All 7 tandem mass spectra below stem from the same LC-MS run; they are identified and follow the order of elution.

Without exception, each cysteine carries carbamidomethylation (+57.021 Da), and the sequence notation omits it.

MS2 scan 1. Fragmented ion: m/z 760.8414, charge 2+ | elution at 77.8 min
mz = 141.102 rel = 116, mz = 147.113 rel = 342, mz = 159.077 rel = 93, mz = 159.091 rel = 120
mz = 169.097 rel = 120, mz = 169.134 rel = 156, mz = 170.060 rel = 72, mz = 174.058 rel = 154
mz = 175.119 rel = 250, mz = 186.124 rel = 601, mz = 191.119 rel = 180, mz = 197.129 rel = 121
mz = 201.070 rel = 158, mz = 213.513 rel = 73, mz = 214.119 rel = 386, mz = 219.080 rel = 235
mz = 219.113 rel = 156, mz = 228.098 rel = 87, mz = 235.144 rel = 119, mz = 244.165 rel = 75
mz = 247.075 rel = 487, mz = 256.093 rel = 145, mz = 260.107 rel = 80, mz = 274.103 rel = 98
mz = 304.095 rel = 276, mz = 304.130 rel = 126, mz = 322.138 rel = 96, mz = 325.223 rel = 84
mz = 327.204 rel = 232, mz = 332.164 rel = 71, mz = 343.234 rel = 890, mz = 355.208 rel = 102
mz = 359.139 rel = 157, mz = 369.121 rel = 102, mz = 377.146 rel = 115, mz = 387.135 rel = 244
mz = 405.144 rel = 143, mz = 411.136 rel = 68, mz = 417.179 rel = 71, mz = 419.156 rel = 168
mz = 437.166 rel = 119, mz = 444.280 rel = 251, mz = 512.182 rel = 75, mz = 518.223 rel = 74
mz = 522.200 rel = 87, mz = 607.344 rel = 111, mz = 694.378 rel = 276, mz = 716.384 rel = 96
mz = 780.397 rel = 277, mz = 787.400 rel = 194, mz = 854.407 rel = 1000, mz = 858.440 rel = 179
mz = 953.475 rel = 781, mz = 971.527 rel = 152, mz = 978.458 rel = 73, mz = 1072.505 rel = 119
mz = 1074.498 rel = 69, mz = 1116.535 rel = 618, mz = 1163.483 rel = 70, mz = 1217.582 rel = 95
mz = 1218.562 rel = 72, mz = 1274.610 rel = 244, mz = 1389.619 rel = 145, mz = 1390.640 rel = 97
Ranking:
  MDGTYVCSYTPVK: 99%
Fragment ions: 854.407: y7; 343.234: y3; 953.475: y8; 1116.535: y9; 247.075: b2; 147.113: y1; 304.095: b3; 694.378: y6; 444.280: y4; 1274.610: y11; 387.135: b4-H2O; 219.080: a2; 169.134: int(PV-CO); 1389.619: y12; 256.093: int(DGT-H2O); 405.144: b4; 304.130: int(GTY-H2O); 197.129: int(PV); 437.166: int(DGTY); 377.146: a4; 607.344: y5; 274.103: int(DGT); 322.138: int(GTY); 1217.582: y10; 159.077: int(GT); 325.223: y3-H2O; 260.107: int(VC); 512.182: int(CSYT); 411.136: int(CSY)

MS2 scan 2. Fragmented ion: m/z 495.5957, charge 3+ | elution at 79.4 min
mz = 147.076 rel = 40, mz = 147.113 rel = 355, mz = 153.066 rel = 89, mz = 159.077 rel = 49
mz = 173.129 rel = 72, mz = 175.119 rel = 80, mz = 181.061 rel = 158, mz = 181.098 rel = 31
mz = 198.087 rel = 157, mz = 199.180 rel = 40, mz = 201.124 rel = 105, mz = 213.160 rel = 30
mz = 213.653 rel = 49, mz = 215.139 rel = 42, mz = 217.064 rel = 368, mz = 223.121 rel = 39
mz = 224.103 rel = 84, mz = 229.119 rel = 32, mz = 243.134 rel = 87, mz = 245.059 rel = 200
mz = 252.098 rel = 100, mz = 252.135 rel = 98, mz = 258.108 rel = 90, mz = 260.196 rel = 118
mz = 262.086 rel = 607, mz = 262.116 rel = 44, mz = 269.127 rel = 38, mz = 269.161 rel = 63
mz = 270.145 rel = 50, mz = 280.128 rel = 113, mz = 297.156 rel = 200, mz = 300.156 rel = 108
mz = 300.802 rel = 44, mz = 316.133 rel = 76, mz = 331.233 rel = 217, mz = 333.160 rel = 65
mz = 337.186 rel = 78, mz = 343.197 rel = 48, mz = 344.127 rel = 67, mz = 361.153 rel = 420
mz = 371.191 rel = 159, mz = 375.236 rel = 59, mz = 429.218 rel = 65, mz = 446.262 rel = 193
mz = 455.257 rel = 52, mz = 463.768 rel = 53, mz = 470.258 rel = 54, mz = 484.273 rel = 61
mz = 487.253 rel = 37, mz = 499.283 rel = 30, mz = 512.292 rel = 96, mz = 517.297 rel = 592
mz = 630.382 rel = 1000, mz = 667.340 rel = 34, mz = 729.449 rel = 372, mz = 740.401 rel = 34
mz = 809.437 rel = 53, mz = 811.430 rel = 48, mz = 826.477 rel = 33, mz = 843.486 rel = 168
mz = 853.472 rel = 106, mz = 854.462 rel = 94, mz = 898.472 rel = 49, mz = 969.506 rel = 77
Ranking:
  SSLEVASADIHSLR: 90%
Fragment ions: 512.292: y4; 175.119: y1; 969.506: y9; 375.236: y3; 270.145: b3-H2O; 898.472: y8; 811.430: y7; 147.076: a2; 740.401: y6
Another precursor seems to contribute: M[Oxidation]NVLADALK, 2+, precursor 495.77. Ions: 147.113: y1; 260.196: y2; 262.086: b2; 331.233: y3; 361.153: b3; 446.262: y4; 517.297: y5; 630.382: y6; 729.449: y7; 843.486: y8

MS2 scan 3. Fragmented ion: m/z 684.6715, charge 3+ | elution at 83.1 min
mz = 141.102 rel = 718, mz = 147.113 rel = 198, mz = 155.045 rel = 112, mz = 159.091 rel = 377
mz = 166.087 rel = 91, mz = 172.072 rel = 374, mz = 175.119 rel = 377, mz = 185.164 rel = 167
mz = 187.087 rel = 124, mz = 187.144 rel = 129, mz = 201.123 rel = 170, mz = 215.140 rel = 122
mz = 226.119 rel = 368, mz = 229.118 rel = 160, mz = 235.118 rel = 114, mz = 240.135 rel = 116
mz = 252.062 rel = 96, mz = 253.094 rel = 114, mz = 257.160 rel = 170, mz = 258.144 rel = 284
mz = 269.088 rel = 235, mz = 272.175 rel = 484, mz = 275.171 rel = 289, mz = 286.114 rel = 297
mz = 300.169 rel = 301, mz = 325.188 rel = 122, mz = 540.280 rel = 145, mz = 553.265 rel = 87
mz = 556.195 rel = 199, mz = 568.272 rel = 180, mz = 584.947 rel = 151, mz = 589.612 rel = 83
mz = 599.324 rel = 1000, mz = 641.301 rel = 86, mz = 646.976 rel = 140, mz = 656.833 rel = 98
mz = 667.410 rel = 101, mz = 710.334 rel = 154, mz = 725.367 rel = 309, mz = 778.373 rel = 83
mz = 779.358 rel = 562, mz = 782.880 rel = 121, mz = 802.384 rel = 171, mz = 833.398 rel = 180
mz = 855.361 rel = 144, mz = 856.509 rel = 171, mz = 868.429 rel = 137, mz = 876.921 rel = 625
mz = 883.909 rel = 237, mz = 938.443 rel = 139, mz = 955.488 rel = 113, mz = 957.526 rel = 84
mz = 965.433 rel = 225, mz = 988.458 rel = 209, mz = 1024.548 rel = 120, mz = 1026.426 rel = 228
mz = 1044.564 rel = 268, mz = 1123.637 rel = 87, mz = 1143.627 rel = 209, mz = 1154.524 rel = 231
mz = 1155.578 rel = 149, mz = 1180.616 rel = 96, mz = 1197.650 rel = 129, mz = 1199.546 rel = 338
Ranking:
  LWSTDHDPEMVRPALER: 90%
Fragment ions: 599.324: y10++; 876.921: y15++; 272.175: a2; 159.091: W immonium; 175.119: y1; 725.367: y12++; 300.169: b2; 833.398: y14++; 584.947: y15+++; 855.361: b7; 646.976: y16+++; 1197.650: y10; 782.880: b13++; 656.833: y11++; 1180.616: y10-NH3
Another precursor seems to contribute: NGNPNGEGLPHWPEYDQK, 3+, precursor 684.64. Ions: 147.113: y1; 172.072: b2; 275.171: y2; 286.114: b3; 553.265: y4; 779.358: y6; 965.433: y7; 1199.546: y9

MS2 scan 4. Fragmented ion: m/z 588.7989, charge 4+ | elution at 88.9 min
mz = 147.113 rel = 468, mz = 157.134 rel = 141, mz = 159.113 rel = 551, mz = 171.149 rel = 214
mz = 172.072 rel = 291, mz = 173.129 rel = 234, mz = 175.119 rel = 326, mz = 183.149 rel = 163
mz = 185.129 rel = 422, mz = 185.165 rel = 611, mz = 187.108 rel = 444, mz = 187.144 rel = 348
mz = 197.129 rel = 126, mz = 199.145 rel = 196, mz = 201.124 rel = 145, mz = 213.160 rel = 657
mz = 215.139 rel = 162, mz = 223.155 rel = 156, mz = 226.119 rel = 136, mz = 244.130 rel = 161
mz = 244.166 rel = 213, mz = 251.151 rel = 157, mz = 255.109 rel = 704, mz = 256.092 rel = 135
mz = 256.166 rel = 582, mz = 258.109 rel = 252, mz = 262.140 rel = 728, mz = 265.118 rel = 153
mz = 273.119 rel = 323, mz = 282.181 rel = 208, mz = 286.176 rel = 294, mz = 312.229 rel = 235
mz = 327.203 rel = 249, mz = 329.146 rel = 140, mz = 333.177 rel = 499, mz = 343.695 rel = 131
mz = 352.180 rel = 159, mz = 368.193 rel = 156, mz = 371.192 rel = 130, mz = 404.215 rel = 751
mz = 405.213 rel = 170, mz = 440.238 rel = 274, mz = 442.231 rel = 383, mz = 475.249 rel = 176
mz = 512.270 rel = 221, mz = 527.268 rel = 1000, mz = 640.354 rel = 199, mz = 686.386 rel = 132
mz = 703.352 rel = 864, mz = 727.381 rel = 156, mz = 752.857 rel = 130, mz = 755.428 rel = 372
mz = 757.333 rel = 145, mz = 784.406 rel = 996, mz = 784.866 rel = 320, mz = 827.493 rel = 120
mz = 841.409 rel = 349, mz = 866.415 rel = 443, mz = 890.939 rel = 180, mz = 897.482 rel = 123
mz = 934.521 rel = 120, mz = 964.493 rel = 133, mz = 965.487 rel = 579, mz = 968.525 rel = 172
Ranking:
  NGTISVVLGGDHSM[Oxidation]AIGSISGHAR: 99%
Fragment ions: 527.268: y5; 784.406: y8; 262.140: y8+++; 255.109: b3-H2O; 841.409: y17++; 175.119: y1; 273.119: b3; 784.866: y16++; 286.176: int(SVV); 172.072: b2; 440.238: y4; 327.203: int(VLGG); 312.229: int(VVL); 640.354: y6; 890.939: y18++; 968.525: y10; 727.381: y7; 368.193: b4-H2O; 256.092: b3-NH3; 897.482: y9

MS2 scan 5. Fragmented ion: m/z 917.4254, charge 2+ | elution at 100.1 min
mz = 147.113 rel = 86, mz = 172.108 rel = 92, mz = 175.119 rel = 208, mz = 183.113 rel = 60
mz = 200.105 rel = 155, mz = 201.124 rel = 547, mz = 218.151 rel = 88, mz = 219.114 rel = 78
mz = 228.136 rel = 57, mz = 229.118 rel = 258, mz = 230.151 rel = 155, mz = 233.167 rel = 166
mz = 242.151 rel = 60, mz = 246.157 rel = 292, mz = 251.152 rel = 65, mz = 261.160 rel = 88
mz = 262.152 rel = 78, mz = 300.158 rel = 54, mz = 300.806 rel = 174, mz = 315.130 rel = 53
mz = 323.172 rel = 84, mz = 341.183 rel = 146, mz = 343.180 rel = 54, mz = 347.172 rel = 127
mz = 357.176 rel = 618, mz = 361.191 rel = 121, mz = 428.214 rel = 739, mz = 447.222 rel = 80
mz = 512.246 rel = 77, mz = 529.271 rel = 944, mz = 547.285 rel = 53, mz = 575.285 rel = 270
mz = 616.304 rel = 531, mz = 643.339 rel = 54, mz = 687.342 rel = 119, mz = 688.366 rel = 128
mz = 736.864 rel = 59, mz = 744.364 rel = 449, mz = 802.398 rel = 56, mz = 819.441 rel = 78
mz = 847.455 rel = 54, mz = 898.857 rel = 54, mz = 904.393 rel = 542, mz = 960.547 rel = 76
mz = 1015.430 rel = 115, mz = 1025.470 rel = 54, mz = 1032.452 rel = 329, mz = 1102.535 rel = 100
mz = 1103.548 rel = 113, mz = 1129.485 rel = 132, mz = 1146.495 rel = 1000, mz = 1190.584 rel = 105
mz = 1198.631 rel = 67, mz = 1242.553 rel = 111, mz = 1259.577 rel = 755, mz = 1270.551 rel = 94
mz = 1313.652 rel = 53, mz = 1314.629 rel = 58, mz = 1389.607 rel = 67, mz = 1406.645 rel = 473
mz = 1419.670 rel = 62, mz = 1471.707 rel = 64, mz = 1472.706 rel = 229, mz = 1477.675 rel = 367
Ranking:
  DIQAFLNQCGASPGEAR: 90%
Fragment ions: 1146.495: y11; 529.271: y5; 1259.577: y12; 428.214: b4; 357.176: b3; 201.124: a2; 904.393: y9; 616.304: y6; 1406.645: y13; 744.364: y8; 1477.675: y14; 1032.452: y10; 246.157: y2; 575.285: b5; 229.118: b2; 175.119: y1; 233.167: int(FL-CO); 200.105: int(QA); 688.366: b6; 347.172: int(QAF); 687.342: y7; 1015.430: y10-NH3; 1242.553: y12-NH3; 172.108: int(QA-CO); 261.160: int(FL); 219.114: int(AF); 512.246: y5-NH3; 242.151: int(IQ); 228.136: int(LN); 547.285: a5

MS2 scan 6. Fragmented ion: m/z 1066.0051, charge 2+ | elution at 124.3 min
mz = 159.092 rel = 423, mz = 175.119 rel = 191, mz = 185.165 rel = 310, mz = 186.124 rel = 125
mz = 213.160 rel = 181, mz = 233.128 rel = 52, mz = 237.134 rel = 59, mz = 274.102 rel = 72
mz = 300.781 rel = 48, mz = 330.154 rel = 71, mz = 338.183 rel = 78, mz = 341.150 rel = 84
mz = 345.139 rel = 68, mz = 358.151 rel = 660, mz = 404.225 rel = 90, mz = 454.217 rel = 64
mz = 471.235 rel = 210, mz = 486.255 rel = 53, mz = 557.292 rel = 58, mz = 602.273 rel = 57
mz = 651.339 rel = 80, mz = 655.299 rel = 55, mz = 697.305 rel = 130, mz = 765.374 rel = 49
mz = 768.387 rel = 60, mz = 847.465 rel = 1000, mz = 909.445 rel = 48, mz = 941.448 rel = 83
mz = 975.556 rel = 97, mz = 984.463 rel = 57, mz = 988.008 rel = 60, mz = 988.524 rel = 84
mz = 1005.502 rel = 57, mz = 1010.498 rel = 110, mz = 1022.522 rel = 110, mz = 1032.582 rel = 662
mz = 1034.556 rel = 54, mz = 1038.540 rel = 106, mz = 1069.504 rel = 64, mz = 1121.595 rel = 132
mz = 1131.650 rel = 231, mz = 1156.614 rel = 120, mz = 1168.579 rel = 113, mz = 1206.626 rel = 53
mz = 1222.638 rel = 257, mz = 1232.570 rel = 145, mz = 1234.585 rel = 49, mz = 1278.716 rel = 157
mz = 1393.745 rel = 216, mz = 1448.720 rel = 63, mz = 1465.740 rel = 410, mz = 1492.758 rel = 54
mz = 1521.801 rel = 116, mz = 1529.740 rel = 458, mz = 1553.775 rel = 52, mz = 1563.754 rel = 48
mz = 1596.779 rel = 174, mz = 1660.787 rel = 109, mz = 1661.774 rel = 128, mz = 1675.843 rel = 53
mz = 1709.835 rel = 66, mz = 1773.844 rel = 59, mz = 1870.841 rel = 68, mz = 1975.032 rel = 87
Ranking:
  NGWIMPTVYQGM[Oxidation]YNAITR: 90%
Fragment ions: 358.151: b3; 1529.740: y13; 159.092: W immonium; 1465.740: y13-CH4SO; 471.235: b4; 175.119: y1; 1596.779: y14-CH4SO; 1232.570: y10; 1168.579: y10-CH4SO; 1660.787: y14; 941.448: y8; 330.154: a3; 1069.504: y9; 602.273: b5; 765.374: y13++
Another precursor seems to contribute: IVSGEAQTVHVTPENLQDFVGKPVFTVER, 3+, precursor 1066.23. Ions: 213.160: b2; 486.255: b5; 557.292: b6; 847.465: y7; 975.556: y8; 1022.522: b10; 1032.582: y9; 1121.595: b11; 1131.650: y10; 1222.638: b12; 1278.716: y11; 1393.745: y12; 1521.801: y13; 1975.032: y17

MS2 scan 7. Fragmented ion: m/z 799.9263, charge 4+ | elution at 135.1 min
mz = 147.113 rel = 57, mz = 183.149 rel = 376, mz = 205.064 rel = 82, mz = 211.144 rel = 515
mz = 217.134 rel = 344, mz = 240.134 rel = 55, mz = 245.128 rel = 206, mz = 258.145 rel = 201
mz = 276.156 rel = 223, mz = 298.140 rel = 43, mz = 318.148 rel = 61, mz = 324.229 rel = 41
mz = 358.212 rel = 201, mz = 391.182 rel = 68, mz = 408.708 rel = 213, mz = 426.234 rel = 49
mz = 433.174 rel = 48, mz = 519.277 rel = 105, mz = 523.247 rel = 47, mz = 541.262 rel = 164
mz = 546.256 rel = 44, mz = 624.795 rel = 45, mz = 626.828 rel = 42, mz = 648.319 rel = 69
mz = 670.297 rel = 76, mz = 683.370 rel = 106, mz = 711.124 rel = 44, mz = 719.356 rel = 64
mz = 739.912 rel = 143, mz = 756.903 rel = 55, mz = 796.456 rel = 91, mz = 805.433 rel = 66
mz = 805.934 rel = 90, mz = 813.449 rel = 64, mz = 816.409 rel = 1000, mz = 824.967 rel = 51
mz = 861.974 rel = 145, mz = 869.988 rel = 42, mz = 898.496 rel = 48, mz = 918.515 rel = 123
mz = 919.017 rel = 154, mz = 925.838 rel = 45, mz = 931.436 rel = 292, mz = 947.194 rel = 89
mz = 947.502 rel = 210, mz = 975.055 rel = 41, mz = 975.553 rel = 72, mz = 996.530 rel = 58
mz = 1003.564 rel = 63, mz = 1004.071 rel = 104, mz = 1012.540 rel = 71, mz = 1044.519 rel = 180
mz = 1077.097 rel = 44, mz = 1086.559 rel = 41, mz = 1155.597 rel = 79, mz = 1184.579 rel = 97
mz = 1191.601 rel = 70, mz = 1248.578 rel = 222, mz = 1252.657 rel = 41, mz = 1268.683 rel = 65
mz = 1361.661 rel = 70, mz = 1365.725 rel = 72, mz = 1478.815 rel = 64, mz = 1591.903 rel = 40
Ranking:
  M[Oxidation]LGTKQFLNRDDIGIILINQYIAEM[Oxidation]VR: 90%
Fragment ions: 739.912: y12++; 683.370: y11++; 796.456: y13++; 1365.725: y11; 1478.815: y12; 318.148: b3; 996.530: y17++; 824.967: y14++; 626.828: y10++; 1252.657: y10; 1591.903: y13

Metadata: The specimen is from Rattus norvegicus. Sample conditions: strain: Sprague-Dawley; material: liver; treatment: disulfiram; dose: 100 mg/kg body weight; medium: standard diet; time: 12 weeks. Protease for the digest: trypsin. The instrument was Q Exactive, and the fragmentation method was HCD.